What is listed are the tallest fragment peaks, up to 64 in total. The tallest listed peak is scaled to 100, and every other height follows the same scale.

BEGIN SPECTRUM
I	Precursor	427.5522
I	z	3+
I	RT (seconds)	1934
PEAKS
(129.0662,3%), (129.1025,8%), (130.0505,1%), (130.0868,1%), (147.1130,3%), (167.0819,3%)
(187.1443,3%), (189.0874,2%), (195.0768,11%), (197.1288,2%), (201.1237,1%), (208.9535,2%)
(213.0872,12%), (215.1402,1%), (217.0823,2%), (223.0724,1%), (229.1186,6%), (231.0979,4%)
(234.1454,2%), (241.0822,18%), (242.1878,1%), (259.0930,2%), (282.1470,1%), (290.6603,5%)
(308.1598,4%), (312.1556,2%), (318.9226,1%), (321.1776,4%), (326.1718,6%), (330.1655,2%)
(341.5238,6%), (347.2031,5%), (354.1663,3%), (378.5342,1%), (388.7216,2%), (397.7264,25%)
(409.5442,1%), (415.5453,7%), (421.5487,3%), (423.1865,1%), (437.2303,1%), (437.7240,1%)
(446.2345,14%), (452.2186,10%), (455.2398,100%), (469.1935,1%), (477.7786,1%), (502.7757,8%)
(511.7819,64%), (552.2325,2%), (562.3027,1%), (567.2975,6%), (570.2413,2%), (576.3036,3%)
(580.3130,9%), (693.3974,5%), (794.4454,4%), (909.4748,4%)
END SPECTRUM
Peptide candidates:
1. EEIDTLKMSSK - 99%
Elemental formula: C53H93N13O21S
Theoretical neutral mass: 1279.6330 Da
Mass error: +1.4 ppm
Matched intensity: 85%
Stretches of unproven order: none
Explained peaks: y8²⁺ 455.2398; y9²⁺ 511.7819; y7²⁺ 397.7264; b2-H2O 241.0822; y8-H2O²⁺ 446.2345; y4 452.2186; y5 580.3130; y1-H2O 129.1025; y9-H2O²⁺ 502.7757; y10-H2O²⁺ 567.2975; y9³⁺ 341.5238; int. ID 229.1186; y6 693.3974; y6²⁺ 347.2031; y5²⁺ 290.6603; y3 321.1776; y7 794.4454; y8 909.4748; a2 231.0979; b3-H2O 354.1663; precursor-H2O³⁺ 421.5487; y1 147.1130; y10²⁺ 576.3036; int. TL-CO 187.1443; int. IDT-H2O 312.1556; int. IDT 330.1655; int. DT 217.0823; y2 234.1454; int. DT-CO 189.0874; int. TL-H2O 197.1288; b2 259.0930; b5-H2O 570.2413; y7-H2O²⁺ 388.7216; int. ID-CO 201.1237; y1-NH3 130.0868; b4-H2O 469.1935; int. TL 215.1402; int. LK 242.1878; y5-NH3²⁺ 282.1470; y5-H2O 562.3027

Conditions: organism=Homo sapiens. Proteins were cut into peptides with trypsin. Fragmentation method: HCD.